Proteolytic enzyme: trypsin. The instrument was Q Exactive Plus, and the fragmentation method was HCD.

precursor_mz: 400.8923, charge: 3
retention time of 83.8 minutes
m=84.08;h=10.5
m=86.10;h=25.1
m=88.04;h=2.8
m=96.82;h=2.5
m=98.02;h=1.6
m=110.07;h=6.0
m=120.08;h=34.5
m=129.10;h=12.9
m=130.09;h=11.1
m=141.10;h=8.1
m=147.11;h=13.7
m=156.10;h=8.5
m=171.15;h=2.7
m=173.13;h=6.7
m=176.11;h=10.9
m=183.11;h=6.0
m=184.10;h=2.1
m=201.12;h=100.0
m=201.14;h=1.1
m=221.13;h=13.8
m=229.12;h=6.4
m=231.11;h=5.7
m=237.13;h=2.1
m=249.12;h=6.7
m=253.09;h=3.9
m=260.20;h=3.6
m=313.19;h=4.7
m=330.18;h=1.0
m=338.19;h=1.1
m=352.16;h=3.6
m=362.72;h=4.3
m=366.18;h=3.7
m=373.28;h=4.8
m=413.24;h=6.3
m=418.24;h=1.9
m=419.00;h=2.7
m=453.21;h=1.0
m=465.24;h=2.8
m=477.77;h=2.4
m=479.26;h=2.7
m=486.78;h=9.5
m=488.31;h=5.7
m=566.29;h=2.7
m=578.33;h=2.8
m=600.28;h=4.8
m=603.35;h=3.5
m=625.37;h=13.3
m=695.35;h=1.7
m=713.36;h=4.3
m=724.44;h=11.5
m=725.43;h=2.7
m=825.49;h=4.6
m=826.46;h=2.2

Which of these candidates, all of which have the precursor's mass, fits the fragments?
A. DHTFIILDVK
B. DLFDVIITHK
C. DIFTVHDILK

DIFTVHDILK, labeled C. The counts of b and y ions that match are 2 for A, 5 for B and 13 for C.

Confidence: 99%
Peak labels: 84.08 immonium K-NH3, 86.10 immonium L/I, 88.04 a1, 110.07 immonium H, 120.08 immonium F, 129.10 y1-H2O, 130.09 y1-NH3, 147.11 y1, 201.12 a2, 221.13 internal-FT-CO, 229.12 b2, 231.11 internal-FT-H2O, 237.13 internal-VH, 249.12 internal-FT, 253.09 internal-HD, 260.20 y2, 313.19 y5 2+, 338.19 internal-TVH, 352.16 internal-VHD, 362.72 y6 2+, 366.18 internal-HDI, 373.28 y3, 413.24 y7 2+, 453.21 internal-TVHD, 465.24 internal-VHDI, 477.77 y8-H2O 2+, 479.26 internal-HDIL, 486.78 y8 2+, 488.31 y4, 625.37 y5, 695.35 b6-H2O, 713.36 b6, 724.44 y6, 825.49 y7